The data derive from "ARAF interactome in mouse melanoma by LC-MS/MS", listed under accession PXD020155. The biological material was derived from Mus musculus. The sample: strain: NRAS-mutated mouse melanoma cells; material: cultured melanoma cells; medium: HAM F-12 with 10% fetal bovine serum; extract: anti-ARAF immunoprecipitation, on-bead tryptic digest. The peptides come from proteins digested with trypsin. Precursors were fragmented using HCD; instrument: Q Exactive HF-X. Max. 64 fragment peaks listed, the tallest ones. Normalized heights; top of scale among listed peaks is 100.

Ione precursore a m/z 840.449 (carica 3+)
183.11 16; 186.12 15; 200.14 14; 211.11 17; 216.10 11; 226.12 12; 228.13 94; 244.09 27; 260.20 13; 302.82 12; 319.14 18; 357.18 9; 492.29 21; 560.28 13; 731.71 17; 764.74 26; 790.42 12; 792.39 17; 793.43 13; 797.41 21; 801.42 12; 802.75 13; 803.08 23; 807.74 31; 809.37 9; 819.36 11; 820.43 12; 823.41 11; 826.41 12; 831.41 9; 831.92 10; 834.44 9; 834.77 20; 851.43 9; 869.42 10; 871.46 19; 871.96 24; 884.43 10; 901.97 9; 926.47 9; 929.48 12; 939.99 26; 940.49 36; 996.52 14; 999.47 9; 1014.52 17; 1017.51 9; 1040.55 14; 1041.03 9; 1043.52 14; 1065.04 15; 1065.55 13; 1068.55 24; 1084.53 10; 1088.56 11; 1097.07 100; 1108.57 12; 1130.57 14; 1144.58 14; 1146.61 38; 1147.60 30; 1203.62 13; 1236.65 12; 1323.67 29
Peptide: LNVGGSLHYTTLRTLTGQDTMLK
Conf.: 0.99
Modified residues: none
Elemental formula: C109H183N31O35S
Share of listed intensity explained: 55%
Cleavages seen: 11 of 22
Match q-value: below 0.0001
Source protein: BTB/POZ domain-containing adapter for CUL3-mediated RhoA degradation protein 1 (Kctd13, Q8BGV7)
Taxon: Mus musculus
Measured neutral mass: 2518.325 Da
Residues the ladder does not order: G5-S6, Y9-T16, G17-D19, L22-K23
Fragment assignments: a2 (200.14), b2-NH3 (211.11), int. QD-CO (216.10), b2 (228.13), int. QD (244.09), y2 (260.20), y4 (492.29), y20^3+ (731.71), y21^3+ (764.74), y7 (792.39), y22^3+ (802.75), y22^3+ isotope (803.08), prec-H2O^3+ (834.44), prec-NH3^3+ (834.77), y15^2+ (871.46), y15^2+ isotope (871.96), y16^2+ (939.99), y17^2+ (996.52), b19^2+ (1014.52), b20^2+ (1065.04), y19^2+ (1068.55), y20-NH3^2+ (1088.56), y20^2+ (1097.07), b21^2+ (1130.57), y21^2+ (1146.61), y22^2+ (1203.62)